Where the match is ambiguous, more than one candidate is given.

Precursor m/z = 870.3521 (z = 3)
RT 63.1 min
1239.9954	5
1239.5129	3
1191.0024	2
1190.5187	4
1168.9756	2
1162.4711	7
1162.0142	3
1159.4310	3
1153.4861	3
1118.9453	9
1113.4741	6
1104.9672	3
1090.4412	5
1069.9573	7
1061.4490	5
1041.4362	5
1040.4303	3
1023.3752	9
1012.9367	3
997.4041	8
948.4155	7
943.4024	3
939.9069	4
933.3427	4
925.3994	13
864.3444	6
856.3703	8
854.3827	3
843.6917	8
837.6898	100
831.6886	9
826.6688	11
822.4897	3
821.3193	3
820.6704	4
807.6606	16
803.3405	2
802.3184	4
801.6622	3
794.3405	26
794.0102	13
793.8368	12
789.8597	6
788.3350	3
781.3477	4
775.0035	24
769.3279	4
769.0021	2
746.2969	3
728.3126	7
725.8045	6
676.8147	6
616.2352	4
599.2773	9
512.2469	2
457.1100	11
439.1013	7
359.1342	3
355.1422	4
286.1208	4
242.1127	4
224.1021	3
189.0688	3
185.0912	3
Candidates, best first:
1) MGPSGGEGMEPERRDS[Phospho]QESSSYR (99%)
Modified residues: phosphorylation on S16 | Molecular formula: C99H158N33O44PS2 | Calculated mass: 2608.0319 Da | Precursor error: +1.0 ppm | Intensity explained: 64% | Bond coverage: 13 of 22
Peak assignments:
y4+: 512.2469
y5+: 599.2773
y6+: 728.3126
y7+: 856.3703
y8+: 1023.3752
y11++: 725.8045
y16++: 997.4041
y18++: 1090.4412
y19++: 1118.9453
y20++: 1162.4711
y21+++: 807.6606
y22+++: 826.6688
b2+: 189.0688
b3+: 286.1208
b7+: 616.2352
b10+: 933.3427
b12+: 1159.4310
b15++: 793.8368
y8-H3PO4+: 925.3994
y9-H3PO4+: 1040.4303
y11-H3PO4++: 676.8147
y13-H3PO4++: 789.8597
y14-H3PO4++: 854.3827
y16-H3PO4++: 948.4155
y17-H3PO4++: 1012.9367
y19-H3PO4++: 1069.9573
y20-H3PO4++: 1113.4741
y22-H3PO4++: 1190.5187
b4-H2O+: 355.1422
b22-H3PO4++: 1168.9756
parent-H3PO4+++: 837.6898
parent-H2O+++: 864.3444
internal PS: 185.0912
internal GPS-H2O: 224.1021
internal GPS: 242.1127

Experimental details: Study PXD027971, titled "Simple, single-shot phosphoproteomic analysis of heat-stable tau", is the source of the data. Species listed for the study: Macaca mulatta and Rattus norvegicus. Heat-stable (boiled, high salt, beta-mercaptoethanol) brain lysate; DTT or TCEP reduction, iodoacetamide alkylation, trypsin digestion, C18 desalting; total or TiO2-enriched phosphopeptides; nanoAcquity C18 140 min gradient, Q Exactive Plus, top-20 DDA HCD. Experimental condition: material: dorsolateral prefrontal cortex; time: 25.3 years of age; age group: aged; extract: heat-stable fraction, TiO2 phosphopeptide enrichment. The digest was prepared with trypsin.